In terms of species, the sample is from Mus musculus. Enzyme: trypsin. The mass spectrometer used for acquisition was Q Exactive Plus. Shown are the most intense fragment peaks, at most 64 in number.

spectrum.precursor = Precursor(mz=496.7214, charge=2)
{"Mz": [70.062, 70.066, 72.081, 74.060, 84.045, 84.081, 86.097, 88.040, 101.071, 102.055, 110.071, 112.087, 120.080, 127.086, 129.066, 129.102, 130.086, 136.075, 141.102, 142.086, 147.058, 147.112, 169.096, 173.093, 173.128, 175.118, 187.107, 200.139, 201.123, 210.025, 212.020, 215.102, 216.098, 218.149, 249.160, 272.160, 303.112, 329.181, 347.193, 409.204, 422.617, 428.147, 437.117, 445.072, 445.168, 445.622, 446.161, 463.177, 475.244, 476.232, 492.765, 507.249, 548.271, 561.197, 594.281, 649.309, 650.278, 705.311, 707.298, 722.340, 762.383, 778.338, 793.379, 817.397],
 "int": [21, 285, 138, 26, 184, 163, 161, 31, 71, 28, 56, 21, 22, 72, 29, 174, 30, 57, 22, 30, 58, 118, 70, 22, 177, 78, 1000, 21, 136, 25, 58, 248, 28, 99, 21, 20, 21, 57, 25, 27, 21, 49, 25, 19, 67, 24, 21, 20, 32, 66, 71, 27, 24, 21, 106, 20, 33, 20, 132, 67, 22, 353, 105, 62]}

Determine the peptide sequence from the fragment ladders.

The 2+ precursor at m/z 496.7214 corresponds to a neutral mass of 991.428 Da.

The y-ion series, read from the C-terminus, with a start of 19.018 (water plus a proton):
y1 147.112: +128.094 = K
y2 218.149: +71.037 = A
y3 347.193: +129.044 = E
y4 476.232: +129.039 = E
y ion 650.278: +174.046 = perhaps S + S
y ion 707.298: +57.020 = G
y ion 778.338: +71.040 = A
Remainder from the last y ion to MH+: 214.10 = possibly D + V (order not shown)

These singly charged ions give only part of the sequence: [214.10 Da]AG[174.046 Da]EEAK.

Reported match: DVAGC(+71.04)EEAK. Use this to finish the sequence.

Gap 214.10 -> DV (214.095)
Gap 174.046 -> C(+71.04) (174.046)
The whole peptide comes to 991.428 Da, against 991.428 measured.

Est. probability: 90%
Identified fragments: y1 147.11; y2 218.15; y3 347.19; y4 476.23; y5 650.28; y6 707.30; y7 778.34; b2 215.10; y1-H2O 129.10; y1-NH3 130.09; y2-H2O 200.14; y2-NH3 201.12; y3-H2O 329.18; a1 88.04; a2 187.11; internal AG-CO 101.07; internal AG 129.07; internal AGC(+71.04) 303.11; immonium V 72.08; immonium E-H2O 84.05; immonium K-NH3 84.08; immonium E 102.06